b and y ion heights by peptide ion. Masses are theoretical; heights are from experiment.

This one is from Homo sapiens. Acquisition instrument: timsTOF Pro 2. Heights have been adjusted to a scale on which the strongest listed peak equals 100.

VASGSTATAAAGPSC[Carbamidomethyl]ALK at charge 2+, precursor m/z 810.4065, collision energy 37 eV
331.234	29	y3
402.198	40	b5
574.283	51	b7
578.297	58	y5
675.331	60	b8
675.349	53	y6
732.371	100	y7
746.368	59	b9
803.408	67	y8
817.405	94	b10
874.445	24	y9
945.464	18	b12
945.482	39	y10
1046.530	56	y11
1117.567	51	y12
1129.548	60	b14
1218.615	6	y13
1360.616	52	b16
1449.700	35	y16
1473.700	6	b17

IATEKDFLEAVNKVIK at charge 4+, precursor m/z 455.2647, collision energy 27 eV
700.472	100	y6
702.417	42	y12²⁺
771.509	75	y7
805.409	59	b7
1013.635	19	y9

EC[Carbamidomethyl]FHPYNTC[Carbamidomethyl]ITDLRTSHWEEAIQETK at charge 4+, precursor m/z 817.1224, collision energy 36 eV
248.160	60	y2
377.203	78	y3
567.277	63	y9²⁺
574.208	43	b4
618.346	78	y5
689.383	55	y6
818.425	92	y7
826.348	100	b13²⁺
864.439	66	y14²⁺
947.468	83	y8
948.367	29	b7
972.477	74	y16²⁺
1029.019	51	y17²⁺
1066.968	73	b17²⁺
1109.034	34	y18²⁺
1133.547	25	y9
1209.445	43	b9
1270.606	40	y10

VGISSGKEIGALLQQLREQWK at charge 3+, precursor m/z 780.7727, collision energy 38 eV
444.245	30	b5
461.251	49	y3
500.277	100	b11²⁺
501.267	67	b6
556.819	80	b12²⁺
590.293	37	y4
614.844	100	y9²⁺
629.362	52	b7
706.904	66	y11²⁺
758.404	54	b8
791.957	75	y13²⁺
856.478	60	y14²⁺
859.478	44	y6
928.510	66	b10
940.534	67	b18²⁺
949.036	49	y16²⁺
987.537	51	y7
992.552	68	y17²⁺
999.547	36	b11
1004.563	43	b19²⁺
1036.068	30	y18²⁺
1115.596	63	y8
1121.121	81	y20²⁺
1228.680	24	y9
1341.764	51	y10
1412.801	61	y11

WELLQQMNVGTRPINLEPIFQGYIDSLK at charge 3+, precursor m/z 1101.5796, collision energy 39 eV
429.213	79	b3
542.297	38	b4
640.848	74	y11²⁺
728.872	85	b12²⁺
738.403	39	y6
818.933	8	y14²⁺
924.001	90	y16²⁺
947.504	63	b16²⁺
1002.052	100	y17²⁺
1012.025	98	b17²⁺
1081.086	95	y19²⁺
1253.162	57	y22²⁺
1280.688	8	y11
1300.635	71	b11
1317.191	86	y23²⁺
1381.221	36	y24²⁺
1437.763	54	y25²⁺

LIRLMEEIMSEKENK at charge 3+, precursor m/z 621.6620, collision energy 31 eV
259.650	13	y4²⁺
261.156	9	y2
367.688	24	y6²⁺
378.725	15	b6²⁺
383.277	8	b3
390.198	8	y3
433.208	56	y7²⁺
443.247	20	b7²⁺
489.750	21	y8²⁺
496.361	7	b4
499.789	11	b8²⁺
518.293	25	y4
554.271	19	y9²⁺
565.309	8	b9²⁺
608.825	7	b10²⁺
618.792	5	y10²⁺
627.401	27	b5
647.336	20	y5
684.313	10	y11²⁺
734.368	81	y6
737.394	7	b12²⁺
740.855	8	y12²⁺
756.444	20	b6
801.915	46	b13²⁺
818.905	11	y13²⁺
858.937	9	b14²⁺
865.408	100	y7
875.447	10	y14²⁺
885.486	88	b7
978.492	15	y8
998.570	28	b8
1107.535	17	y9
1129.611	7	b9
1216.643	4	b10
1236.578	6	y10
1345.685	5	b11
1473.780	1	b12

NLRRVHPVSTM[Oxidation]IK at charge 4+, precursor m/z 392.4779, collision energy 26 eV
260.197	29	y2
270.672	39	b4²⁺
320.206	33	b5²⁺
384.235	18	b3
388.736	100	b6²⁺
407.232	54	y3
437.262	35	b7²⁺
486.796	39	b8²⁺
508.280	51	y4
530.312	20	b9²⁺
540.336	30	b4
595.312	21	y5
639.405	61	b5
694.380	33	y6
776.464	19	b6
873.517	17	b7

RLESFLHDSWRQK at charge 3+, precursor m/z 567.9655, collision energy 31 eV
352.696	68	y5²⁺
399.235	36	b3
442.243	35	b7²⁺
478.738	56	y7²⁺
486.267	53	b4
499.756	52	b8²⁺
535.281	71	y8²⁺
617.352	38	y4
633.336	27	b5
704.384	44	y5
716.852	48	y11²⁺
746.420	100	b6
778.392	30	b12²⁺
819.411	38	y6
956.470	37	y7
998.505	28	b8

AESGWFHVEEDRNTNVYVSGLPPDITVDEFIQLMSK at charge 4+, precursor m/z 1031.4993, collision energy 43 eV
234.145	46	y2
365.185	51	y3
478.269	42	y4
606.328	30	y5
655.837	100	y11²⁺
719.412	55	y6
866.480	11	y7
866.945	57	y15²⁺
995.514	39	y18²⁺
995.523	15	y8
1067.485	51	b18²⁺
1110.550	27	y9
1111.001	36	b19²⁺
1139.512	50	b20²⁺
1196.054	32	b21²⁺
1209.618	22	y10
1310.666	20	y11
1350.620	9	b24²⁺
1457.686	46	b26²⁺
1635.830	12	y14

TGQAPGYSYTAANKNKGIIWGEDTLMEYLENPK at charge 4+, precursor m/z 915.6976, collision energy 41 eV
287.135	81	b3
358.172	80	b4
358.208	86	y3
455.225	71	b5
619.310	75	y10²⁺
675.310	52	b7
763.398	24	y6
862.895	61	y14²⁺
892.441	99	y7
1023.482	50	y8
1026.453	73	b10
1097.490	71	b11
1125.559	100	y19²⁺
1136.566	16	y9
1237.613	26	y10
1246.628	60	y21²⁺
1282.147	92	y22²⁺
1282.570	32	b13
1352.640	32	y11
1493.237	54	y26²⁺
1538.704	41	y13

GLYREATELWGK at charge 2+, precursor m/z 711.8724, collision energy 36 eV
390.214	100	y3
503.298	39	y4
632.340	38	y5
733.388	41	y6
791.405	31	b7
804.425	25	y7
920.447	41	b8
933.468	54	y8
1033.531	5	b9
1219.611	35	b10